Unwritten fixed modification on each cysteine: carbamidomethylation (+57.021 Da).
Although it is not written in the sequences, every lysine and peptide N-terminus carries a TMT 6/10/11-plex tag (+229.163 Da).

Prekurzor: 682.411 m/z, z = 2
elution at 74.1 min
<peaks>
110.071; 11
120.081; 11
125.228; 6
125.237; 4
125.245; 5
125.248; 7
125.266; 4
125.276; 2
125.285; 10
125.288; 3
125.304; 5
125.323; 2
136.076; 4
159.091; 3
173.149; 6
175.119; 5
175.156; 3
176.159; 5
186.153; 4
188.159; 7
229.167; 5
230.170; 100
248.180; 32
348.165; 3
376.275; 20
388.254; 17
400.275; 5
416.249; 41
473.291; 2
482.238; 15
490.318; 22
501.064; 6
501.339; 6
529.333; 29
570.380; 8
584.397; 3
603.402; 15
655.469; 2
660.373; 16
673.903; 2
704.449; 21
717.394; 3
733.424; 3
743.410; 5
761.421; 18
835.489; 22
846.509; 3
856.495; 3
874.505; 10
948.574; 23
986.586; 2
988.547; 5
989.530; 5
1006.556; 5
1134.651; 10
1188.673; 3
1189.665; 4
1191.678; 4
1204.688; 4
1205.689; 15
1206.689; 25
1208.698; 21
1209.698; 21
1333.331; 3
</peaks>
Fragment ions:
376.28  y1 +K
490.32  y2 +N
603.40  y3 +L
704.45  y4 +T
835.49  y5 +M
948.57  y6 +L
416.25  b1 +W
529.33  b2 +L
660.37  b3 +M
761.42  b4 +T
874.51  b5 +L
988.55  b6 +N
473.29  y2-NH3
743.41  b4-H2O
856.50  b5-H2O
388.25  a1
501.34  a2
733.42  a4
846.51  a5
673.90  precursor-NH3(2+)
159.09  imm. W
230.17  tag ion
Best candidate: WLMTLNK, 99%
Mods: only the fixed ones
Explained intensity: 56%
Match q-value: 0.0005
Protein: Eukaryotic translation initiation factor 4E family member 1c (eif4e1c, A0A8C5F5I2)
Residues: 106-112
Organism: Gadus morhua
Observed mass: 1362.807 Da
Order not fixed by the main ion series: none

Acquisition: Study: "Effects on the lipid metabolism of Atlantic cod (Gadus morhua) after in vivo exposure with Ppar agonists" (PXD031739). This sample is of Gadus morhua origin. Recorded for this sample: material: liver. Proteins were cut into peptides with trypsin. Spectra from Q Exactive, fragmentation method HCD.